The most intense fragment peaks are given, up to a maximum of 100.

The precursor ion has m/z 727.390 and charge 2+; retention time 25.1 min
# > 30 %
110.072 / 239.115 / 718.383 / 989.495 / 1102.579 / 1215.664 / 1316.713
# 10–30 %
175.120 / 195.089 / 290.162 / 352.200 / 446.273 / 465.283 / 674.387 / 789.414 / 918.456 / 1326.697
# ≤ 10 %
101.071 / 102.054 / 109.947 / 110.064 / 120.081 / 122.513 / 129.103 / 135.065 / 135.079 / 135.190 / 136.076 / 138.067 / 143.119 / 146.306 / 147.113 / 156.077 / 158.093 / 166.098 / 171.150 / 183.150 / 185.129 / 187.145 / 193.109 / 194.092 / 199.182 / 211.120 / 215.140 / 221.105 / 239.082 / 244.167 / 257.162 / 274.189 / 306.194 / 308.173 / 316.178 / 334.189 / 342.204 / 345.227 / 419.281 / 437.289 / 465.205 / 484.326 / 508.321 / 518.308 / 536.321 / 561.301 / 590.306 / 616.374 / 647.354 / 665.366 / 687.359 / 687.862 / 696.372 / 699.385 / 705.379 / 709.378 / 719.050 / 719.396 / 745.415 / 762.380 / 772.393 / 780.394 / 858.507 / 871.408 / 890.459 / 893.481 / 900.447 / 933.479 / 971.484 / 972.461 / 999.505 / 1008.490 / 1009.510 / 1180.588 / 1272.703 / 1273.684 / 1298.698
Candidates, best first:
1. HTLLAEDLDTAVR (confidence 0.99)
Modified residues: none | Formula: C62H104N18O22 | Matched intensity: 81% | Bonds covered: 12 of 12 | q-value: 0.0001
Annotated peaks: [(175.120, "y1"), (274.189, "y2"), (345.227, "y3"), (446.273, "y4"), (561.301, "y5"), (674.387, "y6"), (789.414, "y7"), (918.456, "y8"), (989.495, "y9"), (1102.579, "y10"), (1215.664, "y11"), (1316.713, "y12"), (239.115, "b2"), (352.200, "b3"), (465.283, "b4"), (536.321, "b5"), (665.366, "b6"), (780.394, "b7"), (893.481, "b8"), (1180.588, "b11"), (158.093, "y1-NH3"), (257.162, "y2-NH3"), (772.393, "y7-NH3"), (900.447, "y8-H2O"), (971.484, "y9-H2O"), (972.461, "y9-NH3"), (1298.698, "y12-H2O"), (221.105, "b2-H2O"), (334.189, "b3-H2O"), (518.308, "b5-H2O"), (647.354, "b6-H2O"), (762.380, "b7-H2O"), (211.120, "a2"), (437.289, "a4"), (718.383, "parent-H2O++"), (185.129, "internal LA"), (187.145, "internal TL-CO"), (215.140, "internal TL"), (102.054, "Imm-E"), (110.072, "Imm-H")]

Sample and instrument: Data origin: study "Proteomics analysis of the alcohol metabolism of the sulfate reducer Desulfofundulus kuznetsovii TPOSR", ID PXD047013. Derived from Desulfofundulus sp. TPOSR. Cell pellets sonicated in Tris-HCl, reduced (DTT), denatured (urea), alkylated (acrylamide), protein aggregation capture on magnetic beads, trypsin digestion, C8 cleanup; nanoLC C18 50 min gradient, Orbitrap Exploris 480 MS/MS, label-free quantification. The sample: strain: TPOSR (DSM 110707); genome: GCF_011393055.1; material: cells; treatment: lactate (20 mM) as electron donor; time: mid-exponential phase. Digestion protease: trypsin. Fragmentation: HCD; instrument: Orbitrap Exploris 480.